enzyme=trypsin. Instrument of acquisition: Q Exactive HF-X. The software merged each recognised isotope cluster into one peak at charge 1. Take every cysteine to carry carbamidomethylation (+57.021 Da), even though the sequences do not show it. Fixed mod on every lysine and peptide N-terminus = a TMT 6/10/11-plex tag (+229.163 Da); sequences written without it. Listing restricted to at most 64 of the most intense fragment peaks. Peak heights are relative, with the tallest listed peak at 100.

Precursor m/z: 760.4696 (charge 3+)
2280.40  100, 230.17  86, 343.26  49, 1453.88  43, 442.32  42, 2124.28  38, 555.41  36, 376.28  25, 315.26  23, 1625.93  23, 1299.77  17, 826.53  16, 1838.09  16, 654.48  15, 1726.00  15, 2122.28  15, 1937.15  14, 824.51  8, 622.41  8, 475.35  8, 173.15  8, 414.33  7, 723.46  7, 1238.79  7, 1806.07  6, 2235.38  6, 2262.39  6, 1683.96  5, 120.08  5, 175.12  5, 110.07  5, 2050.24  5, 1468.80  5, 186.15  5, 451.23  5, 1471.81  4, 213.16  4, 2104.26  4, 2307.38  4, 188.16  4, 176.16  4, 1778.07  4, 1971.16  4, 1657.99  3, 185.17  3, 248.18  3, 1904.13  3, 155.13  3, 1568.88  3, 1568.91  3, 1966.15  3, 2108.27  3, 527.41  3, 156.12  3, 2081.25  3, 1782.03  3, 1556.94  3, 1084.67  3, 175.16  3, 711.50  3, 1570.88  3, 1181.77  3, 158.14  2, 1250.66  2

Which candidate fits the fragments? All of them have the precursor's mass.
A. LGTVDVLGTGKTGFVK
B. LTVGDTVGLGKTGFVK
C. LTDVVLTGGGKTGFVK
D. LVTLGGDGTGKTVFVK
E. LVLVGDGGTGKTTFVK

Answer: E
b and y ions matched: 7 for A, 7 for B, 7 for C, 9 for D and 21 for E.

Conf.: 0.99
Fragment annotation: 376.28 -> y1; 475.35 -> y2; 622.41 -> y3; 723.46 -> y4; 824.51 -> y5; 1181.77 -> y6; 1238.79 -> y7; 1453.88 -> y10; 1568.91 -> y11; 1625.93 -> y12; 1838.09 -> y14; 1937.15 -> y15; 343.26 -> b1; 442.32 -> b2; 555.41 -> b3; 654.48 -> b4; 711.50 -> b5; 826.53 -> b6; 1556.94 -> b12; 1657.99 -> b13; 1904.13 -> b15; 315.26 -> a1; 414.33 -> a2; 527.41 -> a3; 185.17 -> internal-VL-28; 213.16 -> internal-VL; 120.08 -> immonium F; 230.17 -> whole tag